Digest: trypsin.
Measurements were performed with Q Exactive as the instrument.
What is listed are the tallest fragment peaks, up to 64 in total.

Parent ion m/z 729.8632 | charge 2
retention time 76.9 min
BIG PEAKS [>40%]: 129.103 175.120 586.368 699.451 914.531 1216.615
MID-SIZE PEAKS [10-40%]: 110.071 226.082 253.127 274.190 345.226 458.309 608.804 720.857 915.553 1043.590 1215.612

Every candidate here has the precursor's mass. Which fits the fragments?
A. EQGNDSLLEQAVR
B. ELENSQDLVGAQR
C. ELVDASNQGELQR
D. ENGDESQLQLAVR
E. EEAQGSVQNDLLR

D - ENGDESQLQLAVR. The number of matched b and y ions is 3 for A, 3 for B, 3 for C, 9 for D and 1 for E.

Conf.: 0.99
Peak labels: y1+ (175.120), b2-H2O+ (226.082), y2+ (274.190), y3+ (345.226), y4+ (458.309), y5+ (586.368), y6+ (699.451), prec-H2O++ (720.857), y8+ (914.531), y9+ (1043.590), y11+ (1215.612)